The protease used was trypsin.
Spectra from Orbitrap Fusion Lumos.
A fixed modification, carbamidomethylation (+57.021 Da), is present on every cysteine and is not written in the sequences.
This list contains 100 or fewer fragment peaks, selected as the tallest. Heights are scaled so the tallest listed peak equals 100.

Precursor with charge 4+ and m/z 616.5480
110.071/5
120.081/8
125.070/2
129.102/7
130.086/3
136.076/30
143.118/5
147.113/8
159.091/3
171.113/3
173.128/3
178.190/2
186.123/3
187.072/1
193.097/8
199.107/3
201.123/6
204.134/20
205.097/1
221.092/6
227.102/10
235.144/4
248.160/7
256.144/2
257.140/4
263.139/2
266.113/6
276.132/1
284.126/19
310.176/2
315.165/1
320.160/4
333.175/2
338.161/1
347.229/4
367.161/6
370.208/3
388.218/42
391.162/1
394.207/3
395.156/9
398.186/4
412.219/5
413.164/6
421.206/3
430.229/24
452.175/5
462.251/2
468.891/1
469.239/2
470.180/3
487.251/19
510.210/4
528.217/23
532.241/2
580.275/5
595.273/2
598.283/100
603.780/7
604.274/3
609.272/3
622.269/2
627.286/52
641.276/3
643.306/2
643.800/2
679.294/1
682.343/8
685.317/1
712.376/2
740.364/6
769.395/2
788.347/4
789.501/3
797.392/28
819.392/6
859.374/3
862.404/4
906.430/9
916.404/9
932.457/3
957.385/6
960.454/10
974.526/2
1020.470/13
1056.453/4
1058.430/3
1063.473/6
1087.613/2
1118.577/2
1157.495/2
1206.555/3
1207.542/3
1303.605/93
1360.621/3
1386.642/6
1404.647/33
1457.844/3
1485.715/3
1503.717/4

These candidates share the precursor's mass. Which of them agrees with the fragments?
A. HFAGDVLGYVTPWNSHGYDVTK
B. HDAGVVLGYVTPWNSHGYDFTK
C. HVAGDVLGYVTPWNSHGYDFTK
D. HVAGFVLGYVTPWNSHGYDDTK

Answer A: HFAGDVLGYVTPWNSHGYDVTK. Matched b and y ions: 20 for A, 2 for B, 2 for C and 3 for D.

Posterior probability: 0.99
Peak annotations: y11 (1303.605) | b6 (627.286) | y12 (1404.647) | immonium Y (136.076) | b8 (797.392) | b5 (528.217) | y9 (1020.470) | b9 (960.454) | y8 (906.430) | int(GY-CO) (193.097) | y6 (682.343) | y1 (147.113) | immonium F (120.081) | y1-H2O (129.102) | y10++ (603.780) | y2 (248.160) | int(GY) (221.092) | y12-H2O (1386.642) | b7 (740.364) | int(VT) (201.123) | y7 (819.392) | int(LG-CO) (143.118) | immonium H (110.071) | int(YV-CO) (235.144) | y15++ (862.404) | a2 (257.140) | int(GYV) (320.160) | b5-H2O (510.210) | y3 (347.229) | y13 (1503.717) | y10 (1206.555) | y13-H2O (1485.715) | b6-H2O (609.272) | int(LG) (171.113) | y1-NH3 (130.086) | int(GYVT) (421.206) | int(TP) (199.107) | int(VT-CO) (173.128) | a9 (932.457) | immonium W (159.091) | int(YV) (263.139) | int(PWNSH) (622.269) | a8 (769.395) | y4 (462.251) | y10-NH3++ (595.273) | y11-H2O++ (643.306) | a7 (712.376) | b3-H2O (338.161) | y12+++ (468.891) | int(FAG) (276.132) | int(FAGD) (391.162) | int(PWNSHG) (679.294)